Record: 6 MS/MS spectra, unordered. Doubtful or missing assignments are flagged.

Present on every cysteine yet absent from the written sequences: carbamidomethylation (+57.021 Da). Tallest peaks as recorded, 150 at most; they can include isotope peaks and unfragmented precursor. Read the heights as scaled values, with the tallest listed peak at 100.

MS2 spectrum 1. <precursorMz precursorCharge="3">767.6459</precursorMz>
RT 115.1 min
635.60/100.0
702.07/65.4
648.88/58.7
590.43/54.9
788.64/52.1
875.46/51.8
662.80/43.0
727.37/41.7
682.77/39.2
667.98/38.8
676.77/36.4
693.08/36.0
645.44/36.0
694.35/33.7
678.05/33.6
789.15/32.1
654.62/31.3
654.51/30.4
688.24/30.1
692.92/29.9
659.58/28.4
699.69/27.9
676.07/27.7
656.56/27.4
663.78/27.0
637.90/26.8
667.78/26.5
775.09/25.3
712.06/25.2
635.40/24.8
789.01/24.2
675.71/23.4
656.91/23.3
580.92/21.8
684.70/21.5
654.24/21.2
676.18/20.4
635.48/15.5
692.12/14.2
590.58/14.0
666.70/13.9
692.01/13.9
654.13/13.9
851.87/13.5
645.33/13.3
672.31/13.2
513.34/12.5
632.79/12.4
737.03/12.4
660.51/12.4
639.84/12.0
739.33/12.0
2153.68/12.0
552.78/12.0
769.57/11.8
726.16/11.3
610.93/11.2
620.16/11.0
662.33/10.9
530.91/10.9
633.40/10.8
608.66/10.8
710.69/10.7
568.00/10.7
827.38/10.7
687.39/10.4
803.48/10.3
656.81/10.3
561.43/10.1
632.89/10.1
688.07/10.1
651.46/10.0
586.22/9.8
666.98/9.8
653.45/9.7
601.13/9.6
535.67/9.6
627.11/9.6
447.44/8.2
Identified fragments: no assignments
ID: unassigned
Precursor neutral mass: 2299.916 Da

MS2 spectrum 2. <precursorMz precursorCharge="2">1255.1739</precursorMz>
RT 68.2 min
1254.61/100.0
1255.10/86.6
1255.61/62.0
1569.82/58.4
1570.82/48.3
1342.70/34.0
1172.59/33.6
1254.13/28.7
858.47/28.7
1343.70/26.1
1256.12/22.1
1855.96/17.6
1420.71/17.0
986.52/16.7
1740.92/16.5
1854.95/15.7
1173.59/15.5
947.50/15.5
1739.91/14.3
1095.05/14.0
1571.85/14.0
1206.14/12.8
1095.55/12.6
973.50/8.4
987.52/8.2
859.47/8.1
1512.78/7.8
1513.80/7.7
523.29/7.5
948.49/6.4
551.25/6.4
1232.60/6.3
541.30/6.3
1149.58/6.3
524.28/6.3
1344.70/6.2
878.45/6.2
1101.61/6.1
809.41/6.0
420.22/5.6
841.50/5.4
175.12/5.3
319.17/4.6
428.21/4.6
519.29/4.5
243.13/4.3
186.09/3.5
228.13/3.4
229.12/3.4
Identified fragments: no assignments
ID: unidentified
Precursor neutral mass: 2508.333 Da

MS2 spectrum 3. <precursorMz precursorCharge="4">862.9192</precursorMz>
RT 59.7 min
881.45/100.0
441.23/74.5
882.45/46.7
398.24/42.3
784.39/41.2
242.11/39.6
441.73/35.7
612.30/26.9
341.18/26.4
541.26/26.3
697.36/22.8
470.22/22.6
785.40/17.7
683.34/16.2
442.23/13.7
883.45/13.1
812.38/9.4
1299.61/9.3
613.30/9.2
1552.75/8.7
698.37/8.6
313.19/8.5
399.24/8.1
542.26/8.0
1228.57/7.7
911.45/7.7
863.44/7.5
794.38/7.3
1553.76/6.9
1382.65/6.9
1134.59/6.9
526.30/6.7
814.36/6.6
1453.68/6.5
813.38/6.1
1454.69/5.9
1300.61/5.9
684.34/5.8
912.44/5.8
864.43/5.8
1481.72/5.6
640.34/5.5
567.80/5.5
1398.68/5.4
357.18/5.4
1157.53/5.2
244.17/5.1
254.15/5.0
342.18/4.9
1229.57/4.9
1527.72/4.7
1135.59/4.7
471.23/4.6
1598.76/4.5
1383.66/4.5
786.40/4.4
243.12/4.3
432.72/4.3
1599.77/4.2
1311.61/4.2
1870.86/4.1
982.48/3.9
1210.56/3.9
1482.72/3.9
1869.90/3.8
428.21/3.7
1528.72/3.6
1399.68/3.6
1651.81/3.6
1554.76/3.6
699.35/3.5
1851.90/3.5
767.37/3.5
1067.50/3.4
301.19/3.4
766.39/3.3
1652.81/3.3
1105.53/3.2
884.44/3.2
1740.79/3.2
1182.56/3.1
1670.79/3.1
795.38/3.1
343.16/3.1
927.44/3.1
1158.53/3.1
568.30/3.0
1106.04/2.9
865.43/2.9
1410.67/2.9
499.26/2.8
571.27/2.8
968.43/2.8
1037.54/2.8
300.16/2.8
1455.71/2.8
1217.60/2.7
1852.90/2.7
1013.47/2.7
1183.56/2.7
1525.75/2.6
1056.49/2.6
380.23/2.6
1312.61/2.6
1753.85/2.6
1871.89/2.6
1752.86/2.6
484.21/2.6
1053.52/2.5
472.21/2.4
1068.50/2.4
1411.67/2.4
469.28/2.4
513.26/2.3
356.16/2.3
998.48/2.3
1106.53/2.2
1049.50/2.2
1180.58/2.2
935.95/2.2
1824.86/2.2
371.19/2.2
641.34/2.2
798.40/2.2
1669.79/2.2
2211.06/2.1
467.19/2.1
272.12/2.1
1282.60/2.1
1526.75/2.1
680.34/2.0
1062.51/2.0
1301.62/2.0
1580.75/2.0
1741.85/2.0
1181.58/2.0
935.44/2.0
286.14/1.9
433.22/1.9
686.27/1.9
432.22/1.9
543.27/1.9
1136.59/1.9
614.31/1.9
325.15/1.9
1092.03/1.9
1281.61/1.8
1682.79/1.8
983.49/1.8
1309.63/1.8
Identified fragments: no assignments
ID: unknown
Precursor neutral mass: 3447.648 Da

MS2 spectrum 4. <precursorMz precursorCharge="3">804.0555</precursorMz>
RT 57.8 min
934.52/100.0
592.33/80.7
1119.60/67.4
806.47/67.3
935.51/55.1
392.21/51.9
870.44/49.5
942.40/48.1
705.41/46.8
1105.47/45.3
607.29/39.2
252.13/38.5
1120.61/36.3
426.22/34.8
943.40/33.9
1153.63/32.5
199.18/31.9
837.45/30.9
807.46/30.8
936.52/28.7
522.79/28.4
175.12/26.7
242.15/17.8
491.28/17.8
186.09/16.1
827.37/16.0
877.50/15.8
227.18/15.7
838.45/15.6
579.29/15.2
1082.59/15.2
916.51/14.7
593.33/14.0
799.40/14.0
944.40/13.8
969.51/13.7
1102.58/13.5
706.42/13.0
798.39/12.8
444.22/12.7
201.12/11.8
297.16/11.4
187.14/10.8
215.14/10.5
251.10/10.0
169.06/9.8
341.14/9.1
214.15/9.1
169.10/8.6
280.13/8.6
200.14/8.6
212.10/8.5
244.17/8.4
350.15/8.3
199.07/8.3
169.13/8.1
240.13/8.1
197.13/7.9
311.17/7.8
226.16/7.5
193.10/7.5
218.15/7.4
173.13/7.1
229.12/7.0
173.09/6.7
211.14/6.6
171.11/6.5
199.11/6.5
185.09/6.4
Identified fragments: no assignments
ID: no reliable match
Precursor neutral mass: 2409.145 Da

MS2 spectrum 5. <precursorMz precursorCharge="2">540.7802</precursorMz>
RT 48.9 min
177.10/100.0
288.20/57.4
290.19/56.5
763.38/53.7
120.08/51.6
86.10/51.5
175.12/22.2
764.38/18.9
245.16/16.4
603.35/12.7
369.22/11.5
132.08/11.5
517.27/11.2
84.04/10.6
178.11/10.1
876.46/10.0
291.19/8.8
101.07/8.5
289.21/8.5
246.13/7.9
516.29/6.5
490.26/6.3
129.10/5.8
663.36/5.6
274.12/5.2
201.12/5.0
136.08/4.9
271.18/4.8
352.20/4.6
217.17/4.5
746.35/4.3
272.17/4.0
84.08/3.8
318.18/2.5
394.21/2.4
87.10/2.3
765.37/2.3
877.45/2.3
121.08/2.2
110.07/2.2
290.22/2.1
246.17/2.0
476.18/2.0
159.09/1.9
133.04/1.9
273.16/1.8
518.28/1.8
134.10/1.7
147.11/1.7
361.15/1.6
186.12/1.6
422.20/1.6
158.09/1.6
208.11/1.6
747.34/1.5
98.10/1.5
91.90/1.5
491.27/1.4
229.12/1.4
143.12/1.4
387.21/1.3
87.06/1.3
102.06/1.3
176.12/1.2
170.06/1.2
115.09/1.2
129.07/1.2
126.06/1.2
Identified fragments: no assignments
ID: unidentified
Precursor neutral mass: 1079.546 Da

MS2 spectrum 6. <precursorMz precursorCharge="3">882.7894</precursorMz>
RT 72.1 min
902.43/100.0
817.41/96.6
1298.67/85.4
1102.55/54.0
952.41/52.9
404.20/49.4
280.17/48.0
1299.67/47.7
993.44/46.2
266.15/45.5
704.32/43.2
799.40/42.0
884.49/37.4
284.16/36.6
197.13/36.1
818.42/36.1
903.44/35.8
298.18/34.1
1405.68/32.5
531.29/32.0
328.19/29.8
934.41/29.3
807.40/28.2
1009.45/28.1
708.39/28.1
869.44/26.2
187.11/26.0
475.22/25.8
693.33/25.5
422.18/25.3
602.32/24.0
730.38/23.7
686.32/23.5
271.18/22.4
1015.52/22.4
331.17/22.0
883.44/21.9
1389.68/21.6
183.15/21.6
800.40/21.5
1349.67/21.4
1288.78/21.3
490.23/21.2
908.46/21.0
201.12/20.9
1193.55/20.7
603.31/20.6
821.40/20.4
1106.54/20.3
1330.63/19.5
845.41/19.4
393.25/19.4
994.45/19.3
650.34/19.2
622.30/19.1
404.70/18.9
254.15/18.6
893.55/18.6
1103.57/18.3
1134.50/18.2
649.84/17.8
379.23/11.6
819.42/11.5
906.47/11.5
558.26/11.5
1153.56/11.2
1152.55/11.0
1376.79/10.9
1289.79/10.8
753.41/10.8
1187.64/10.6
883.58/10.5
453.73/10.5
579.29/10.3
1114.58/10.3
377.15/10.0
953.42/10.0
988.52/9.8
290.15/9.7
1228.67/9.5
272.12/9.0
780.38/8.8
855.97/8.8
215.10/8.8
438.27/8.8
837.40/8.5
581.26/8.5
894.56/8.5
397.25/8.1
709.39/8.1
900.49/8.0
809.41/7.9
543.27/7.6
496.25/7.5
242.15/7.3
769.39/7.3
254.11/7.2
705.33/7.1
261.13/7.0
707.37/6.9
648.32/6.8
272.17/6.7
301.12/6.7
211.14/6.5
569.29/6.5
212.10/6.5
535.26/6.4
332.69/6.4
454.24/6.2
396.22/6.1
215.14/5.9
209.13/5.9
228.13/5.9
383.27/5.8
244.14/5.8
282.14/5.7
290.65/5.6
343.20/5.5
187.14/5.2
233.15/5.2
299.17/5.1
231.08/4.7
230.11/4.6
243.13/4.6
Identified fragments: no assignments
ID: unknown
Precursor neutral mass: 2645.346 Da

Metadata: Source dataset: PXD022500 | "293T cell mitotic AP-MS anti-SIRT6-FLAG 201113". Sample species: Homo sapiens. Paclitaxel-arrested 293T cells lysed, anti-FLAG immunoprecipitation, SDS-PAGE, in-gel tryptic digestion; nano-LC C18 120 min gradient, Q Exactive HF-X DDA, ion trap CID MS/MS; Sequest HT/Proteome Discoverer and SAINT scoring. Experimental condition: strain: HEK293T; material: cells; treatment: paclitaxel (mitotic arrest); time: mitosis; medium: DMEM with 10% fetal bovine serum; extract: anti-FLAG immunoprecipitation, in-gel digest. Digestion of the proteins employed trypsin. Method used for fragmentation: HCD.